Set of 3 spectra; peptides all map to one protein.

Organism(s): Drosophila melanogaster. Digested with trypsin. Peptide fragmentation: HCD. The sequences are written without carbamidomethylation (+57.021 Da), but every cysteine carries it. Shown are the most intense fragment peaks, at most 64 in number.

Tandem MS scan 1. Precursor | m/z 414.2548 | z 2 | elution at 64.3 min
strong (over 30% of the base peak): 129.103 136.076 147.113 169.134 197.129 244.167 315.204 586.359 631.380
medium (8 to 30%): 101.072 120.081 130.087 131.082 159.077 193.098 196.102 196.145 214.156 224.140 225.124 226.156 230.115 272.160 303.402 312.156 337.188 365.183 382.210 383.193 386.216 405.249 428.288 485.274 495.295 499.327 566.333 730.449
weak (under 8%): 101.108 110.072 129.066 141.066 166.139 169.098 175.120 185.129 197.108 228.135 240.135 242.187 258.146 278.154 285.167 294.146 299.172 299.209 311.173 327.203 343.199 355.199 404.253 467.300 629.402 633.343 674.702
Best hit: QLSALAPK
Confidence: 99%
Close rivals: none in contention
Assigned peaks:
101.072 → a(1)
101.108 → Imm-K
129.103 → y(1)-H2O
130.087 → y(1)-NH3
131.082 → SA-CO internal
141.066 → SA-H2O internal
147.113 → y(1)
159.077 → SA internal
169.098 → AP internal
185.129 → AL internal
214.156 → a(2)
224.140 → b(2)-H2O
225.124 → b(2)-NH3
226.156 → y(2)-H2O
244.167 → y(2)
272.160 → LSA internal
285.167 → y(6)-NH3²⁺
311.173 → b(3)-H2O
312.156 → b(3)-NH3
315.204 → y(3)
343.199 → SALA internal
382.210 → b(4)-H2O
383.193 → b(4)-NH3
405.249 → p-H2O²⁺
428.288 → y(4)
495.295 → b(5)-H2O
499.327 → y(5)
566.333 → b(6)-H2O
586.359 → y(6)

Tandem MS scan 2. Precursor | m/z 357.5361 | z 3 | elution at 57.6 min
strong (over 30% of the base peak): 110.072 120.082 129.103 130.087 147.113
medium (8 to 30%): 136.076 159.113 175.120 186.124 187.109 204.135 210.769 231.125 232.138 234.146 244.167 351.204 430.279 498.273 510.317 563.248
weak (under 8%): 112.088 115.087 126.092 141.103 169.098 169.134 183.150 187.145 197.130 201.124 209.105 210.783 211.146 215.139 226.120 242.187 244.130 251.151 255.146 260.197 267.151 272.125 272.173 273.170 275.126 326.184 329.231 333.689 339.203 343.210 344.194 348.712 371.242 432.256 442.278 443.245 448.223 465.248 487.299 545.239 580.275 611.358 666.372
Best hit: GKHHLFFGK
Confidence: 99%
Close rivals: none in contention
Assigned peaks:
110.072 → Imm-H
120.082 → Imm-F
129.103 → y(1)-H2O
130.087 → y(1)-NH3
147.113 → y(1)
169.098 → b(2)-NH3
186.124 → b(2)
187.109 → y(2)-NH3
204.135 → y(2)
351.204 → y(3)
443.245 → y(7)²⁺
465.248 → LFFG internal
498.273 → y(4)
611.358 → y(5)

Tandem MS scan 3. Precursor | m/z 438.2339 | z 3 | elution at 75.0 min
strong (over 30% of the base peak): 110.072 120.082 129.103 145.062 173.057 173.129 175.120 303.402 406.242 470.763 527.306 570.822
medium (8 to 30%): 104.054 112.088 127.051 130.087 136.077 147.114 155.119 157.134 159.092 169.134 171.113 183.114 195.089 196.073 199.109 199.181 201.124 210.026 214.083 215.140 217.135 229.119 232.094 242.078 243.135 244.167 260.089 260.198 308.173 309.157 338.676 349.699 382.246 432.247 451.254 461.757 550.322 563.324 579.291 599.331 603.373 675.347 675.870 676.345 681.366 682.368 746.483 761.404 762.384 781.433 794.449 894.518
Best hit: DGSLELMVHRR
Confidence: 99%
Close rivals: none in contention
Assigned peaks:
104.054 → Imm-M
110.072 → Imm-H
112.088 → Imm-R-NH3
145.062 → a(2)
173.057 → b(2)
173.129 → SL-CO internal
175.120 → y(1)
183.114 → SL-H2O internal
201.124 → SL internal
215.140 → LE-CO internal
232.094 → a(3)
242.078 → b(3)-H2O
243.135 → LE internal
260.089 → b(3)
349.699 → y(5)²⁺
406.242 → y(6)²⁺
451.254 → y(3)-NH3
461.757 → y(7)-H2O²⁺
470.763 → y(7)²⁺
527.306 → y(8)²⁺
550.322 → y(4)-NH3
570.822 → y(9)²⁺
599.331 → y(10)²⁺
681.366 → y(5)-NH3
794.449 → y(6)-NH3

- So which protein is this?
  Alpha-mannosidase (LManII, Q8IPB7).

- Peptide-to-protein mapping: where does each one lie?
  QLSALAPK (397-404), DGSLELMVHRR (802-812), GKHHLFFGK (838-846).

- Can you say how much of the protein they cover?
  Coverage = 28/1080 residues = 3%.